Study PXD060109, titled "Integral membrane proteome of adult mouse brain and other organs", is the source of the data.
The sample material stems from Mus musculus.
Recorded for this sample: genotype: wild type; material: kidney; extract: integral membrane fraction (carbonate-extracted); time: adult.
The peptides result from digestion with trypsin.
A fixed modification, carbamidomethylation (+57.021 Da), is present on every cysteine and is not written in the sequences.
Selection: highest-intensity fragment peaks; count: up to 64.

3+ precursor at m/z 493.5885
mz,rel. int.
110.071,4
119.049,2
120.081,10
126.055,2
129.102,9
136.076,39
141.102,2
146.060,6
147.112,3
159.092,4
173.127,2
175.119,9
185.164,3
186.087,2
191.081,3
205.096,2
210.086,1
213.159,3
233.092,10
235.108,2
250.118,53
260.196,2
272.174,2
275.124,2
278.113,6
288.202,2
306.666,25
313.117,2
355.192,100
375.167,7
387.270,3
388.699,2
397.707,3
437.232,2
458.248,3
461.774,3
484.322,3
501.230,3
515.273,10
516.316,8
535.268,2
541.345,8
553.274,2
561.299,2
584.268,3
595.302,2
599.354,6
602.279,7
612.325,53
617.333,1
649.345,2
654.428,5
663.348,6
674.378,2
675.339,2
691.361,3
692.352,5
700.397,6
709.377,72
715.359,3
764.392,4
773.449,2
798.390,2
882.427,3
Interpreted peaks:
| m/z | ion |
|---|---|
| 175.119 | y1+ |
| 288.202 | y2+ |
| 387.270 | y3+ |
| 501.230 | b5+ |
| 516.316 | y4+ |
| 584.268 | b6-H2O+ |
| 599.354 | y5-CH4SO+ |
| 602.279 | b6+ |
| 663.348 | y5+ |
| 700.397 | y6-CH4SO+ |
| 715.359 | b7+ |
| 764.392 | y6+ |
| 798.390 | b8-H2O+ |
Proposed sequence: KAEGDTLTM[Oxidation]EVLR [0.90]
Formula: C61H107N17O23S; Precursor mass error: -0.7 ppm; Backbone bonds with an ion: 8 of 12; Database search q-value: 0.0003; Taxon: Mus musculus; Residues whose order the peaks leave open: K1-D5